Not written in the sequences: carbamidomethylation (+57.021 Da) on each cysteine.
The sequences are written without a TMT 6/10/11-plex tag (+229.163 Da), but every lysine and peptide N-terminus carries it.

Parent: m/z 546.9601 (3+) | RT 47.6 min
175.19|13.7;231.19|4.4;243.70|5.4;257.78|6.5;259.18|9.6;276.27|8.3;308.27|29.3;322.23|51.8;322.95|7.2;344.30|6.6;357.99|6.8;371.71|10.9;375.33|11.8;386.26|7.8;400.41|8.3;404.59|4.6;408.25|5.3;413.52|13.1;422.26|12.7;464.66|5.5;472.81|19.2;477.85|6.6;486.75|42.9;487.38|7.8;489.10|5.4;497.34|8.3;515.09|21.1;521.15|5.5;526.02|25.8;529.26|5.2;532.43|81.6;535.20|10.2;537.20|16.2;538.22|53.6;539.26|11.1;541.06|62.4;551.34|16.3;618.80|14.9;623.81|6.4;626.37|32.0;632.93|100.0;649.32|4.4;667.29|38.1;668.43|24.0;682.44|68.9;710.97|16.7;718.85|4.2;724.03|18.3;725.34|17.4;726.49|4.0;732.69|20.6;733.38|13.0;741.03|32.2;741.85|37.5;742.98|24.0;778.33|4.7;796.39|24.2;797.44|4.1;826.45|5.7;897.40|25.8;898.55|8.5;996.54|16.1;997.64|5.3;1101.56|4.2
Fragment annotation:
y1 +R: 175.19
y2 +T: 276.27
y3 +V: 375.33
y4 +Y: 538.22
y5 +E: 667.29
y6 +E: 796.39
y7 +T: 897.40
y8 +V: 996.54
b1 +R: 386.26
b2^2 +Q: 257.78
b3^2 +E: 322.23
b4^2 +V: 371.71
b5^2 +T: 422.26
b6^2 +E: 486.75
b7 +E: 1101.56
b7^2: 551.34
b8^2 +Y: 632.93
b9^2 +V: 682.44
b10^2 +T: 732.69
y2-NH3: 259.18
y4-NH3: 521.15
y5-H2O: 649.32
y6-H2O: 778.33
b2-NH3: 497.34
b3-NH3: 626.37
b4-NH3: 725.34
b5-NH3: 826.45
b6-H2O^2: 477.85
b8-H2O^2: 623.81
b10-H2O^2: 724.03
prec-H2O^3: 541.06
y4 13C: 539.26
b4-NH3 13C: 726.49
y6 13C: 797.44
y7 13C: 898.55
y8 13C: 997.64
ID: RQEVTEEYVTR - 0.99
Mods: only the fixed ones
Mass error: +0.5 ppm
Intensity explained: 62%
Cleavages seen: 10 of 10
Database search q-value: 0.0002
Protein match: Peptide-N-asparagine amidase (PAPYR_2577, A0ABQ8UPM8)
Protein positions: 435-445
Protein's organism: Paratrimastix pyriformis

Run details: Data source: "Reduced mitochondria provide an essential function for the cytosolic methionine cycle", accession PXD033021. The sample is from Paratrimastix pyriformis. Experimental condition: material: cells; tmt channels: differential centrifugation subcellular fractions (LOPIT). Digested with trypsin. The peptide ions were fragmented by CID; the mass spectrometer was Orbitrap Fusion. Fragment tolerance: 0.5 m/z.